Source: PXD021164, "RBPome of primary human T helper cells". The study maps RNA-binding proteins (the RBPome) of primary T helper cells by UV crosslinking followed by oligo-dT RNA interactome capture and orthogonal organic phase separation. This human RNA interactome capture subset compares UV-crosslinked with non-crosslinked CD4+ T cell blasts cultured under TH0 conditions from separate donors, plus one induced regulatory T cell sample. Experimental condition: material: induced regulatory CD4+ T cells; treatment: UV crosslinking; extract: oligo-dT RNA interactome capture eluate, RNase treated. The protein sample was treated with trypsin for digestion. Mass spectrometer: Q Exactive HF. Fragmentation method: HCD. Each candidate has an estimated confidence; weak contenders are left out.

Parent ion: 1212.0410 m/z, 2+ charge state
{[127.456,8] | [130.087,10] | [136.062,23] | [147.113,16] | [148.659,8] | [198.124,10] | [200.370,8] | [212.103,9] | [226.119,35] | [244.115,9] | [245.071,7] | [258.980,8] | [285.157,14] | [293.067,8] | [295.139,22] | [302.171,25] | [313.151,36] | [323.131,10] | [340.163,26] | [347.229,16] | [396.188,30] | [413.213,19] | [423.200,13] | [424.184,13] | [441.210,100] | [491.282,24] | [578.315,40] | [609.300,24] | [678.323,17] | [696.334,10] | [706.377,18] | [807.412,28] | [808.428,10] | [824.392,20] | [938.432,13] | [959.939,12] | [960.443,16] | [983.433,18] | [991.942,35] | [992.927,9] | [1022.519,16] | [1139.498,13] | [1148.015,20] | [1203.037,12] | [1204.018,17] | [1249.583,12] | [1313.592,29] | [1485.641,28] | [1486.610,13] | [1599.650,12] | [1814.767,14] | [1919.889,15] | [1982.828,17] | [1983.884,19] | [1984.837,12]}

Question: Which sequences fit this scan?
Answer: [+57.0215]-APNTPASGANGDGSM[+15.9949]SQTQSGSTVK (0.90)

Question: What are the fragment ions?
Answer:
ion	m/z
y1	147.113
y3	347.229
y5	491.282
y6	578.315
y7	706.377
y8	807.412
y10	1022.519
y13	1313.592
y15	1485.641
y19	1814.767
y21^2+	991.942
y24^2+	1148.015
b2	226.119
b3	340.163
b4	441.210
b6	609.300
b7	696.334
b9	824.392
b10	938.432
y1-NH3	130.087
y21-CH4SO^2+	959.939
y21-NH3^2+	983.433
y24-NH3^2+	1139.498
b3-NH3	323.131
b4-H2O	423.200
b4-NH3	424.184
b7-H2O	678.323
b17-NH3	1599.650
a2	198.124
a4	413.213
precursor-H2O^2+	1203.037
internal PN	212.103
internal PNT-H2O	295.139
internal PNT	313.151
y21-CH4SO^2+ iso1	960.443

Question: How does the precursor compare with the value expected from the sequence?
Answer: The expected m/z is 1212.0406, making the error +0.3 ppm.

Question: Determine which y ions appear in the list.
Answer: y1, y3, y5, y6, y7, y8, y10, y13, y15, y19, y21 and y24.

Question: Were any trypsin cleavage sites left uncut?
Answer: Missed sites: 0.